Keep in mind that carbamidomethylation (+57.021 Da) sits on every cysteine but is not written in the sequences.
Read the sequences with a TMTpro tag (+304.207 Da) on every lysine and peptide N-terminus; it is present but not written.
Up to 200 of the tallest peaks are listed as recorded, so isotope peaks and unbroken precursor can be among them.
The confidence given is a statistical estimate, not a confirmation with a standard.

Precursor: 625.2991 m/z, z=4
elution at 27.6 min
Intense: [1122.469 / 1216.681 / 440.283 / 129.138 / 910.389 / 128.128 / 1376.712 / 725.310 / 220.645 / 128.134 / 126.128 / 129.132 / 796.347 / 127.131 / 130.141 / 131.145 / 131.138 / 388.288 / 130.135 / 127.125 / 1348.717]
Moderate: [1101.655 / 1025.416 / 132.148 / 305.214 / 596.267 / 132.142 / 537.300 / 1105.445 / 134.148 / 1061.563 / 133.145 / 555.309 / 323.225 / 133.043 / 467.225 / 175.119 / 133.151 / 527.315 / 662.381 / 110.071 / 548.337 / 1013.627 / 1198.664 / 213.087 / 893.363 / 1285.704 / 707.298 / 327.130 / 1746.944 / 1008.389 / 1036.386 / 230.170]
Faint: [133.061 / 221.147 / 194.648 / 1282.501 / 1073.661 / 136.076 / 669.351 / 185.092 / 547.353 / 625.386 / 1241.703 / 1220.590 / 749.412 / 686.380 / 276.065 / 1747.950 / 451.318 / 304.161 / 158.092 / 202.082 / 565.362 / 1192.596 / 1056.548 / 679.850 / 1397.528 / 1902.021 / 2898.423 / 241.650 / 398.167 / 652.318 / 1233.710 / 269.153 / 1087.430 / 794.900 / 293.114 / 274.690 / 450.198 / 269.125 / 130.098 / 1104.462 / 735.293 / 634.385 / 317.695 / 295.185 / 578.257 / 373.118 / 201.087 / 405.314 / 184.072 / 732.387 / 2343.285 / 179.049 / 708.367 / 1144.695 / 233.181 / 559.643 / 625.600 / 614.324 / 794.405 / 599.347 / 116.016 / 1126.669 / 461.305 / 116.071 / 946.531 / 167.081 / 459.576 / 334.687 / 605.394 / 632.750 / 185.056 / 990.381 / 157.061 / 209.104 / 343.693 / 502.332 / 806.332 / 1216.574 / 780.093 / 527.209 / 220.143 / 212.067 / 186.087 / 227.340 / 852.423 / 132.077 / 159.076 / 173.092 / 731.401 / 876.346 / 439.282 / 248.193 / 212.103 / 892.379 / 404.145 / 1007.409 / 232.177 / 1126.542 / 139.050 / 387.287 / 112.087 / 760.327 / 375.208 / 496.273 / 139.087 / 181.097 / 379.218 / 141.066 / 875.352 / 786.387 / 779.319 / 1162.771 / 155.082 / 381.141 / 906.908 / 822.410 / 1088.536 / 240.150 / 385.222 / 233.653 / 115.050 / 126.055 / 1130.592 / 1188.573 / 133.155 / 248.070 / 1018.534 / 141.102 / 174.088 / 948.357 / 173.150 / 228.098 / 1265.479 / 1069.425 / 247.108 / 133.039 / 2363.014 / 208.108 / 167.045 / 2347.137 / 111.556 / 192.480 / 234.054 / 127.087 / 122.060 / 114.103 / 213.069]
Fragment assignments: 1122.47 = y(9); 1216.68 = b(5); 440.28 = a(1); 129.14 = reporter; 910.39 = y(7); 128.13 = reporter; 1376.71 = b(6); 725.31 = y(5); 128.13 = reporter; 126.13 = reporter; 129.13 = reporter; 796.35 = y(6); 127.13 = reporter; 130.14 = reporter; 131.15 = reporter; 131.14 = reporter; 130.14 = reporter; 127.13 = reporter; 1348.72 = a(6); 1101.66 = b(4); 1025.42 = y(8); 132.15 = reporter; 305.21 = intact tag; 596.27 = y(4); 132.14 = reporter; 537.30 = b(2)-H2O; 1105.45 = y(9)-NH3; 134.15 = reporter; 133.15 = reporter; 555.31 = b(2); 133.04 = immonium C(cam); 467.23 = y(3); 175.12 = y(1); 133.15 = reporter; 527.32 = a(2); 662.38 = internal NKD; 548.34 = internal KD; 1198.66 = b(5)-H2O; 213.09 = internal PD; 893.36 = y(7)-NH3; 707.30 = y(5)-H2O; 327.13 = internal PDN; 1008.39 = y(8)-NH3; 1282.50 = y(10); 1073.66 = a(4); 136.08 = immonium Y; 669.35 = b(3); 185.09 = internal PD-CO; 547.35 = internal NK; 749.41 = internal SNKD; 276.07 = internal DC; 304.16 = y(2); 158.09 = y(1)-NH3; 202.08 = internal SN; 679.85 = b(6)-H2O 2+; 1397.53 = y(11); 398.17 = internal PDNA; 794.90 = b(8) 2+; 293.11 = internal EY; 450.20 = y(3)-NH3; 1104.46 = y(9)-H2O; 634.39 = internal SNK; 578.26 = y(4)-H2O; 373.12 = internal DCP; 201.09 = internal AE; 184.07 = internal SN-H2O; 708.37 = internal KDC; 632.75 = y(10)-H2O 2+; 527.21 = internal PDNAE; 186.09 = internal NA; 173.09 = internal AE-CO; 892.38 = y(7)-H2O; 1007.41 = y(8)-H2O; 112.09 = immonium R-NH3; 786.39 = b(8)-NH3 2+; 779.32 = y(6)-NH3; 906.91 = y(12)-NH3 2+; 822.41 = internal NKDC; 133.16 = reporter; 248.07 = internal DC-CO; 174.09 = internal SN-CO; 1265.48 = y(10)-NH3
Candidate peptides:
- YSNKDCPDNAEEYER [0.99]
Chemical formula: C93[13C]14H162N24[15N]4O38S; Precursor error: -0.1 ppm; Explained intensity: 78%; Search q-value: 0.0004; Residues whose order the peaks leave open: Y1-S2

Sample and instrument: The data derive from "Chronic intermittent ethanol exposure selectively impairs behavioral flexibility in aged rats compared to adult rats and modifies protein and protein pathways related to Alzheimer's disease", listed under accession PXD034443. Sample source (organism): Rattus norvegicus. Conditions of this sample: material: hippocampus; time: young adult (8 weeks old at start); tmt mix: ethanol gavage and water gavage rats; fraction: 20. Proteins were cut into peptides with trypsin. Instrument of acquisition: Q Exactive HF.